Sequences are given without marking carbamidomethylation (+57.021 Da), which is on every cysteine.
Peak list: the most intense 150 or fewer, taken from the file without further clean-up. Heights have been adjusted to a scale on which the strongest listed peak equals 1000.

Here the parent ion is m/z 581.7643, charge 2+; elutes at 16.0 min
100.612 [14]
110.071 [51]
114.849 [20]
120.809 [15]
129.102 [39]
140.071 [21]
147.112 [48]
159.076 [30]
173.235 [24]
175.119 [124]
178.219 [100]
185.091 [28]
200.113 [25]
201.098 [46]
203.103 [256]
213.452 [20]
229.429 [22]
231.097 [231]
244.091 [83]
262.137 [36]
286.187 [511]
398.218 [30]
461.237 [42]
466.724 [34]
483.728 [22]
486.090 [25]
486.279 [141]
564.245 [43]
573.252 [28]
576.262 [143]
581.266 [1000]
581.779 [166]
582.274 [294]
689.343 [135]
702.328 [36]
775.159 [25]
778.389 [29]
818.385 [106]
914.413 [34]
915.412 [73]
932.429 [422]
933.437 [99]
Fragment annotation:
ion	m/z
y1	147.11
y2	262.14
y4	461.24
y5	576.26
y6	689.34
y7	818.39
y8	932.43
y8 2+	466.72
b2	231.10
y1-H2O	129.10
y8-H2O	914.41
y8-NH3	915.41
a2	203.10
p-NH3 2+	573.25
int. EN	244.09
y8 13C	933.44
Peptide: TENELDQADK
Confidence in the match: 0.99
Modifications: none
Chemical formula: C46H75N13O22
Calculated monoisotopic mass: 1161.5150 Da
Explained intensity: 39%
Cleavages seen: 7 of 9
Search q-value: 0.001
Neutral mass: 1161.514 Da
Cleavage: one end was not made by the enzyme
Residues whose order the peaks leave open: T1-E2, Q7-A8

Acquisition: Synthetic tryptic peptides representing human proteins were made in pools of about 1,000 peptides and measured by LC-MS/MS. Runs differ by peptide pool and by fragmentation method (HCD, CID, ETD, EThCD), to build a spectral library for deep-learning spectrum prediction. The sample: run type: standard; material: synthetic tryptic peptide pool. Fragment spectra were generated by HCD and measured on Orbitrap Fusion ETD. These are synthetic peptides, not a digest.